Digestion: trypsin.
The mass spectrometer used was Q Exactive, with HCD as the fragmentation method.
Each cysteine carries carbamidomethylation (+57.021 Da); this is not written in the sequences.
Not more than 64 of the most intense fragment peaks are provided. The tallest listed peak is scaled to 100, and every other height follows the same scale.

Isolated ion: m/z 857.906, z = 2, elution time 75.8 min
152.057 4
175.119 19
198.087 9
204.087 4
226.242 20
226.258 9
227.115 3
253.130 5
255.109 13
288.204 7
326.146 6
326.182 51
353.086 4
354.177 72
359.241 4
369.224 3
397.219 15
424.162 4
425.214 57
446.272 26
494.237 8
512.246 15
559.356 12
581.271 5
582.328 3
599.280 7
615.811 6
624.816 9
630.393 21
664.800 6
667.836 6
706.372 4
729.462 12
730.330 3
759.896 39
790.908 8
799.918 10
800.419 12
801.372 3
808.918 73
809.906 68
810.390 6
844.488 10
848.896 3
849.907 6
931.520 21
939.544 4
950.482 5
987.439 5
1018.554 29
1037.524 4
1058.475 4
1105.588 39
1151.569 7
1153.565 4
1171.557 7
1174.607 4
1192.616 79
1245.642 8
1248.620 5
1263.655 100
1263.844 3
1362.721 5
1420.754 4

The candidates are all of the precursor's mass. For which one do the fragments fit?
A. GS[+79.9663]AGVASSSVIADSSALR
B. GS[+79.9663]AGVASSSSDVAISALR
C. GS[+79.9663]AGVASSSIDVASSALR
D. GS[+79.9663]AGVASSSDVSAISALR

Best fit: B

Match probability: 99%
Peak assignments:
y1	175.12
b3-H3PO4	198.09
b4-H3PO4	255.11
y2	288.20
b4	353.09
b5-H3PO4	354.18
y3	359.24
b6-H3PO4	425.21
y4	446.27
b7-H3PO4	512.25
y5	559.36
b8-H3PO4	599.28
y6	630.39
y7	729.46
precursor-H3PO4++	808.92
y8	844.49
precursor-H2O++	848.90
y9	931.52
b12-H3PO4	987.44
y10	1018.55
b13-H3PO4	1058.48
y11	1105.59
b14-H3PO4	1171.56
y12-H2O	1174.61
y12	1192.62
y13-H2O	1245.64
y13	1263.66
y14	1362.72